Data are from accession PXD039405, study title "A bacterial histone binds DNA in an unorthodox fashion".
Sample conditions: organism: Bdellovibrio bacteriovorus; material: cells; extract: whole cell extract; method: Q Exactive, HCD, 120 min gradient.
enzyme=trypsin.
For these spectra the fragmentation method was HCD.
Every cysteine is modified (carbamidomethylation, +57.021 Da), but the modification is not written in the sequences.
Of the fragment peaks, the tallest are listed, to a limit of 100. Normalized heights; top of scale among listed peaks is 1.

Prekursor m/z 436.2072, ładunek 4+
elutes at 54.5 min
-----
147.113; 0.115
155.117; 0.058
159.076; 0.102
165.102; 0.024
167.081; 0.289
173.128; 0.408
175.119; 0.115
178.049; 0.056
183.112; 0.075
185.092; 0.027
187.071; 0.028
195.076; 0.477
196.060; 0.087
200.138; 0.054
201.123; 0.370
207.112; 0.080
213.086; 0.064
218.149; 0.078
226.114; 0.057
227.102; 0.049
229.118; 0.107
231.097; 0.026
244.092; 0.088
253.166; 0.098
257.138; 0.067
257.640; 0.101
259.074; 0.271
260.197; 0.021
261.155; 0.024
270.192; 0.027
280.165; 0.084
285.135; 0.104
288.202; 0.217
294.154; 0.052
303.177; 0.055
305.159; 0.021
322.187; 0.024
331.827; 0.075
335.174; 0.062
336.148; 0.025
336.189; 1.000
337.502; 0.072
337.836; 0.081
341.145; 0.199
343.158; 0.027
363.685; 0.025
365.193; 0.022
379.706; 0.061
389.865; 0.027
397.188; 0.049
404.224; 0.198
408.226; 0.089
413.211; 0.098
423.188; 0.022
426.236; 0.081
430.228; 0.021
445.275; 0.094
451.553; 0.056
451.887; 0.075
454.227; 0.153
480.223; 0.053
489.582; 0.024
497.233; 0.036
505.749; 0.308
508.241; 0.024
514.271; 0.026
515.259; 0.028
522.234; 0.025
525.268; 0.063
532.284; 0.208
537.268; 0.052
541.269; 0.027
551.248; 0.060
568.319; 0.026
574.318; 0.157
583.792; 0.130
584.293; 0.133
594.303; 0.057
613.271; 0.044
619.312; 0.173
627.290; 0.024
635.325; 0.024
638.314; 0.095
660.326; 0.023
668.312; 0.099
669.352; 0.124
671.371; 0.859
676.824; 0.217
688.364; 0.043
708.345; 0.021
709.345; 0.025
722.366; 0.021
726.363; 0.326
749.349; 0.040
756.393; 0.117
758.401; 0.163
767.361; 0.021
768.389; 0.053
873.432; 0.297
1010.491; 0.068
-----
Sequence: EM[Oxidation]LDAGVHFGHQTQR
Estimated probability: 99%
Theoretical neutral mass: 1740.8002 Da
Error: -0.3 ppm
Bonds covered: 11 of 14
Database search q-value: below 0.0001
Protein match: Small ribosomal subunit protein uS2 (rpsB, Q6MGY6)
Organism: Bdellovibrio bacteriovorus
Stretches of unproven order: E1-L3, G6-V7
Ions assigned:
m/z 175.119: y1
m/z 213.086: b2-CH4SO
m/z 244.092: DAG internal
m/z 257.640: y4-H2O^2
m/z 259.074: b2-H2O
m/z 294.154: GVH internal
m/z 303.177: y2
m/z 335.174: y5^2
m/z 337.502: y8^3
m/z 337.836: y8^3 isotope
m/z 343.158: DAGV internal
m/z 363.685: y6^2
m/z 365.193: AGVH internal
m/z 404.224: y3
m/z 413.211: y11^3
m/z 451.553: y12^3
m/z 451.887: y12^3 isotope
m/z 497.233: y8-NH3^2
m/z 505.749: y8^2
m/z 514.271: y4-H2O
m/z 515.259: y4-NH3
m/z 532.284: y4
m/z 583.792: y10^2
m/z 584.293: y10^2 isotope
m/z 619.312: y11^2
m/z 668.312: y12-NH3^2
m/z 676.824: y12^2
m/z 726.363: y6
m/z 873.432: y7
m/z 1010.491: y8